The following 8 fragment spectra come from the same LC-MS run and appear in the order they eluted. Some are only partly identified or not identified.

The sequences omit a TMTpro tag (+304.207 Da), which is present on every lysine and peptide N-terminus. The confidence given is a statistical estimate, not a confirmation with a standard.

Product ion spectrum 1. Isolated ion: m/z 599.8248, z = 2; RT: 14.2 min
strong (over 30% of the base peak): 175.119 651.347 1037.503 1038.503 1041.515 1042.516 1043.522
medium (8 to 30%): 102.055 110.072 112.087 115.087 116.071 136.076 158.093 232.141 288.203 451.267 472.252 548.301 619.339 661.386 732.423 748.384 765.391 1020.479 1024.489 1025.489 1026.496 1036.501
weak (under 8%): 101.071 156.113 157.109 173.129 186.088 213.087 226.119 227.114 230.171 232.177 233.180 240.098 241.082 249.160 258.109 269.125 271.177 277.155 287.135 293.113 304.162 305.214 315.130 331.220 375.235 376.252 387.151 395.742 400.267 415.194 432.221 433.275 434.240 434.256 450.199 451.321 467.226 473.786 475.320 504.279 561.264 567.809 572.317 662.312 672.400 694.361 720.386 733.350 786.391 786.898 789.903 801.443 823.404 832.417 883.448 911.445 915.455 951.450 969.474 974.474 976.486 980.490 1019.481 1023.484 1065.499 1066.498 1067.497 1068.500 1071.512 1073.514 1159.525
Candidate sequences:
- ENAEYLR, probability 98%
Bonds covered: 6 of 6
Neutral mass: 1197.635 Da
Order not fixed by the main ion series: none
Assigned peaks: immonium E = 102.055 | immonium R-17 = 112.087 | immonium Y = 136.076 | y1-18 = 157.109 | y1-17 = 158.093 | y1 = 175.119 | y2-17 = 271.177 | y2 = 288.203 | intact tag = 305.214 | internal NAE = 315.130 | y3-17 = 434.240 | b1 = 434.256 | y3 = 451.267 | b2 = 548.301 | b3 = 619.339 | y5 = 651.347 | a4 = 720.386 | b4 = 748.384 | y6 = 765.391 | a5 = 883.448 | b5 = 911.445

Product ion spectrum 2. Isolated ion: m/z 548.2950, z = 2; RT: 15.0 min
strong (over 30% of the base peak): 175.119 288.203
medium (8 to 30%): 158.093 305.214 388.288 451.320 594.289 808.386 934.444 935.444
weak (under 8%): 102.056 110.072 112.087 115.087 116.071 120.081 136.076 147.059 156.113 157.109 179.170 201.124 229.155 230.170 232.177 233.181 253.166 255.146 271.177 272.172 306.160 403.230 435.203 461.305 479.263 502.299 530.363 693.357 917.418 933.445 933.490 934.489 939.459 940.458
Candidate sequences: unassigned
Neutral mass: 1094.575 Da

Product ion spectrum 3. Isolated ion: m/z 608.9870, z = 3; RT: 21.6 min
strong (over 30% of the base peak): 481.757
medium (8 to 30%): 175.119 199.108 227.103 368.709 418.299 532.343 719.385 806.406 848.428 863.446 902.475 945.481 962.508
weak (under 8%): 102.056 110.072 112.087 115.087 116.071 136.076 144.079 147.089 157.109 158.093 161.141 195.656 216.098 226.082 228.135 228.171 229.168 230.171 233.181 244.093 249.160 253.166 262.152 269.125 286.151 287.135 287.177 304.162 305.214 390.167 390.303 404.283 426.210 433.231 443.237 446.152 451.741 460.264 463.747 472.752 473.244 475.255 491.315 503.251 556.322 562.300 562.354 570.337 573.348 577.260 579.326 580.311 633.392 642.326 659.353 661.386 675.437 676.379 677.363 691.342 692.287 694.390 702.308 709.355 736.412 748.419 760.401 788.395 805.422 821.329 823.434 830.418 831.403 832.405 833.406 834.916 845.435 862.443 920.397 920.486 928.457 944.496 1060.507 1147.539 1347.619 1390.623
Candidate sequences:
- INESDPEYLRER, probability 99%
Bonds covered: 11 of 11
Organism: Mus musculus
Neutral mass: 1823.939 Da
Order not fixed by the main ion series: none
Assigned peaks: immonium E = 102.056 | immonium R-17 = 112.087 | immonium Y = 136.076 | y1-18 = 157.109 | y1-17 = 158.093 | y1 = 175.119 | internal PE-28 = 199.108 | internal NE-28 = 216.098 | internal NE-18 = 226.082 | internal PE = 227.103 | internal NE = 244.093 | y2-18 = 286.151 | y2-17 = 287.135 | y4(2+) = 287.177 | y2 = 304.162 | intact tag = 305.214 | y5(2+) = 368.709 | internal PEY = 390.167 | a1 = 390.303 | b1 = 418.299 | y6(2+) = 433.231 | y3-17 = 443.237 | internal NESD = 446.152 | y3 = 460.264 | y7-18(2+) = 472.752 | y7-17(2+) = 473.244 | y7(2+) = 481.757 | internal PEYL = 503.251 | b2 = 532.343 | y4-17 = 556.322 | internal EYLR = 562.300 | y4 = 573.348 | a3 = 633.392 | internal PEYLR = 659.353 | b3 = 661.386 | y5-17 = 719.385 | y5 = 736.412 | b4 = 748.419 | internal PEYLRE = 788.395 | b5-18 = 845.435 | y6-17 = 848.428 | b5 = 863.446 | y7-18 = 944.496 | y7-17 = 945.481 | y7 = 962.508 | y8-17 = 1060.507 | y9-17 = 1147.539 | y11-17 = 1390.623

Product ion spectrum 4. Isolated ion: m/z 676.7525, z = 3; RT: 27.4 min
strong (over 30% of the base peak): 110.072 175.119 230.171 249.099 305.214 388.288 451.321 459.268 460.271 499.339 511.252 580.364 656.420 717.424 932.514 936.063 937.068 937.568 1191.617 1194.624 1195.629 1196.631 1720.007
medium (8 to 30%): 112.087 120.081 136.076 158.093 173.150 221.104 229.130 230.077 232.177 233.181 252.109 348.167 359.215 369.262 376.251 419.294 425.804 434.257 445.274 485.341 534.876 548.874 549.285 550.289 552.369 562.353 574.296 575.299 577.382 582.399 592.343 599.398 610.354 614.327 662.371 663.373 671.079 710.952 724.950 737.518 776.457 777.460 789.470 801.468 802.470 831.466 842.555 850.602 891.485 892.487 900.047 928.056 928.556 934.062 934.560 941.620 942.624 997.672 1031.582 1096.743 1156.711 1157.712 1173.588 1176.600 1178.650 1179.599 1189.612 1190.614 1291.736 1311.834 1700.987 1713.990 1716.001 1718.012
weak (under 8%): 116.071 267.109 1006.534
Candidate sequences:
- KLFVTNHEK, probability 99%
Bonds covered: 8 of 8
Organism: Mus musculus
Neutral mass: 2027.236 Da
Order not fixed by the main ion series: none
Assigned peaks: immonium H = 110.072 | immonium F = 120.081 | intact tag = 305.214 | y3(2+) = 359.215 | b1(2+) = 369.262 | b2(2+) = 425.804 | y1 = 451.321 | b3(2+) = 499.339 | b4(2+) = 548.874 | y2-18 = 562.353 | y2 = 580.364 | b5(2+) = 599.398 | b6(2+) = 656.420 | prec-17(3+) = 671.079 | y3 = 717.424 | b7(2+) = 724.950 | b1 = 737.518 | b8(2+) = 789.470 | y4 = 831.466 | b2 = 850.602 | y5 = 932.514 | b3 = 997.672 | y6 = 1031.582 | b4 = 1096.743 | y7 = 1178.650 | y8 = 1291.736 | b6 = 1311.834

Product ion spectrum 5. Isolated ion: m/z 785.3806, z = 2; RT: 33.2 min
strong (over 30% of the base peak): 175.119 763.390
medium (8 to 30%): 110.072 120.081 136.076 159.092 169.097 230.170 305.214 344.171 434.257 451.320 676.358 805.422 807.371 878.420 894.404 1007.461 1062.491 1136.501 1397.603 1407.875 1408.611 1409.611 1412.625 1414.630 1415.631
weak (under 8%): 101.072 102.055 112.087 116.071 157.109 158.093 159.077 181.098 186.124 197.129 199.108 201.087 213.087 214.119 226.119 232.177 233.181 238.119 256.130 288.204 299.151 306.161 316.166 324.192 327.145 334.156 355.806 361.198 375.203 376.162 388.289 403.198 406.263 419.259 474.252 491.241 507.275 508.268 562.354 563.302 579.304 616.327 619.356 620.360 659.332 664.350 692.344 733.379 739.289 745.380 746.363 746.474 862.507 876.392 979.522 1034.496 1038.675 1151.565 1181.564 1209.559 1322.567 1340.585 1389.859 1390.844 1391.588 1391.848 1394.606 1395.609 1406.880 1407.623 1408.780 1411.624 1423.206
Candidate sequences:
- EEEDSPAFWR, probability 99%
Bonds covered: 9 of 9
Organism: Mus musculus
Neutral mass: 1568.747 Da
Order not fixed by the main ion series: none
Assigned peaks: immonium E = 102.055 | immonium R-17 = 112.087 | immonium F = 120.081 | y1-18 = 157.109 | y1-17 = 158.093 | immonium W = 159.092 | internal PA = 169.097 | y1 = 175.119 | internal SPA-18 = 238.119 | internal SPA = 256.130 | intact tag = 305.214 | internal FW-28 = 306.161 | internal PAF = 316.166 | internal FW = 334.156 | y2-17 = 344.171 | y2 = 361.198 | internal SPAF = 403.198 | a1 = 406.263 | b1 = 434.257 | y3-17 = 491.241 | y3 = 508.268 | b2 = 563.302 | y4 = 579.304 | y5-17 = 659.332 | a3 = 664.350 | y5 = 676.358 | b3 = 692.344 | y6-18 = 745.380 | y6-17 = 746.363 | y6 = 763.390 | b4 = 807.371 | b5-18 = 876.392 | y7 = 878.420 | b5 = 894.404 | y8 = 1007.461 | a7 = 1034.496 | b7 = 1062.491 | y9 = 1136.501 | a8 = 1181.564 | b8 = 1209.559

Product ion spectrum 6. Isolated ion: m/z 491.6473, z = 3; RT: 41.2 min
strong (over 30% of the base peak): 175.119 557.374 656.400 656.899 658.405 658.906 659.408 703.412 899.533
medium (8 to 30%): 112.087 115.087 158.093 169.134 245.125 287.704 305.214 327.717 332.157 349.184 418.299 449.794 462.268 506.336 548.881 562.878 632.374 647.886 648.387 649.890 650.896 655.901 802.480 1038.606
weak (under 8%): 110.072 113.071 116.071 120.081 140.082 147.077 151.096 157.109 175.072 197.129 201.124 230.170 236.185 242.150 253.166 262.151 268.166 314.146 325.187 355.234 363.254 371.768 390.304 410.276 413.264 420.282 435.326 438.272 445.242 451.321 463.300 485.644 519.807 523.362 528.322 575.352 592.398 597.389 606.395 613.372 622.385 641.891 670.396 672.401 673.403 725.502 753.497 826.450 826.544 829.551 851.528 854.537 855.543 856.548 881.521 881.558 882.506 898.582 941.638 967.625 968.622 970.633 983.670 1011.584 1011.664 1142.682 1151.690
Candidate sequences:
- LRPVAGLLSSR, probability 99%
Bonds covered: 10 of 10
Organism: Mus musculus
Neutral mass: 1471.920 Da
Order not fixed by the main ion series: none
Assigned peaks: immonium R-17 = 112.087 | internal SS-28 = 147.077 | y1-18 = 157.109 | y1-17 = 158.093 | internal PV-28 = 169.134 | internal SS = 175.072 | y1 = 175.119 | internal PV = 197.129 | internal LS = 201.124 | internal AGL = 242.150 | y2-17 = 245.125 | y2 = 262.151 | y8(3+) = 268.166 | b2(2+) = 287.704 | intact tag = 305.214 | internal PVAG = 325.187 | b3-17(2+) = 327.717 | y3-17 = 332.157 | y3 = 349.184 | internal AGLL = 355.234 | a1 = 390.304 | b1 = 418.299 | internal PVAGL = 438.272 | y4-17 = 445.242 | b6(2+) = 449.794 | y4 = 462.268 | prec-18(3+) = 485.644 | b7(2+) = 506.336 | y10-17(2+) = 519.807 | y10(2+) = 528.322 | b2-17 = 557.374 | b8(2+) = 562.878 | y5 = 575.352 | b9-18(2+) = 597.389 | b9(2+) = 606.395 | y6 = 632.374 | y7 = 703.412 | b4-17 = 753.497 | y8 = 802.480 | y9-18 = 881.521 | b6-17 = 881.558 | y9-17 = 882.506 | b6 = 898.582 | y9 = 899.533 | a7 = 983.670 | b7 = 1011.664 | y10-17 = 1038.606

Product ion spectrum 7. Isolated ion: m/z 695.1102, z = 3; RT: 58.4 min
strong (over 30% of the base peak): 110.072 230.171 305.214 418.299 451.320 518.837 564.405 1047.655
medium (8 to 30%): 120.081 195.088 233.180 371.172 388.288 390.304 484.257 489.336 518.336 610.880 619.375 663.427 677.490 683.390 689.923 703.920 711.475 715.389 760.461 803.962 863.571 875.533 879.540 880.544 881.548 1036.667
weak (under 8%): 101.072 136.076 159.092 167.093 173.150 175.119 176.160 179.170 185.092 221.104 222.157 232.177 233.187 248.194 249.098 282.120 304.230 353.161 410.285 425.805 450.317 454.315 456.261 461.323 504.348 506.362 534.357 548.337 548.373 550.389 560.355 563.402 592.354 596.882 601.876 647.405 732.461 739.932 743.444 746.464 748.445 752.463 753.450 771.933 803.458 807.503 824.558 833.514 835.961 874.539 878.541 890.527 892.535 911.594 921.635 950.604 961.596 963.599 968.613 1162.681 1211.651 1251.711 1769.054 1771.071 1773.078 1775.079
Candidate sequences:
- IAKDPSWIIK, probability 99%
Bonds covered: 9 of 9
Organism: Mus musculus
Neutral mass: 2082.309 Da
Order not fixed by the main ion series: none
Assigned peaks: immonium W = 159.092 | internal PS = 185.092 | intact tag = 305.214 | internal PSW-18 = 353.161 | internal PSW = 371.172 | a1 = 390.304 | b1 = 418.299 | y1 = 451.320 | b3(2+) = 461.323 | internal PSWI = 484.257 | b2 = 489.336 | internal AK = 504.348 | b4(2+) = 518.837 | internal KD = 548.337 | y2 = 564.405 | b6-18(2+) = 601.876 | b6(2+) = 610.880 | internal AKD = 619.375 | y3 = 677.490 | b7(2+) = 703.920 | b8(2+) = 760.461 | y9(2+) = 833.514 | y4 = 863.571 | b3 = 921.635 | y5 = 950.604 | b4 = 1036.667 | y6 = 1047.655 | y7 = 1162.681

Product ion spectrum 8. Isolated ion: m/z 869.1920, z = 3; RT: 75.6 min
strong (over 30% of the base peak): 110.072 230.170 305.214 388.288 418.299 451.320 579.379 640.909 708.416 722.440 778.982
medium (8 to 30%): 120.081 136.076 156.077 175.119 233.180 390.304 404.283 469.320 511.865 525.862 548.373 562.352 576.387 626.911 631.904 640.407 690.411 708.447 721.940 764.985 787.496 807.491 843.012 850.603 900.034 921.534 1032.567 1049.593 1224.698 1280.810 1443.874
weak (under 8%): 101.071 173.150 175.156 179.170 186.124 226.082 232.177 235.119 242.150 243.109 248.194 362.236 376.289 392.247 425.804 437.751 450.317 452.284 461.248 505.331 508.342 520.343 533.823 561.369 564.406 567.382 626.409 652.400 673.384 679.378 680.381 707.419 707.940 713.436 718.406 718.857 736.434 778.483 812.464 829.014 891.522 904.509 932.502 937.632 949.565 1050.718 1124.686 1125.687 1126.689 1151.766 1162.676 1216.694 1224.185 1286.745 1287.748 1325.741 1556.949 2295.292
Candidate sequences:
- IKSLTEYLQNVEQK, probability 90%
Bonds covered: 13 of 13
Organism: Mus musculus
Neutral mass: 2604.554 Da
Order not fixed by the main ion series: none
Assigned peaks: immonium Q = 101.071 | immonium Y = 136.076 | internal LQ = 242.150 | internal QN = 243.109 | intact tag = 305.214 | a1 = 390.304 | b1 = 418.299 | b2(2+) = 425.804 | y1 = 451.320 | b3(2+) = 469.320 | internal KS = 520.343 | b4(2+) = 525.862 | y2-18 = 561.369 | y2-17 = 562.352 | b5-18(2+) = 567.382 | b5(2+) = 576.387 | y2 = 579.379 | b6-18(2+) = 631.904 | b6(2+) = 640.909 | y3-18 = 690.411 | y3 = 708.416 | b7-18(2+) = 713.436 | b7(2+) = 722.440 | b8(2+) = 778.982 | y4 = 807.491 | b9(2+) = 843.012 | b2 = 850.603 | b10-17(2+) = 891.522 | b10(2+) = 900.034 | y5-17 = 904.509 | y5 = 921.534 | b3 = 937.632 | b11(2+) = 949.565 | y6-17 = 1032.567 | y6 = 1049.593 | b4 = 1050.718 | b5 = 1151.766 | y7 = 1162.676 | b6 = 1280.810 | y8 = 1325.741 | b7 = 1443.874 | b8 = 1556.949

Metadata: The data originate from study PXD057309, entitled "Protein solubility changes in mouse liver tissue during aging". Biological source: Mus musculus. The sample: run type: fraction series; material: liver; fraction: 15. Enzyme: trypsin. The instrument was Orbitrap Exploris 480, and the fragmentation method was HCD.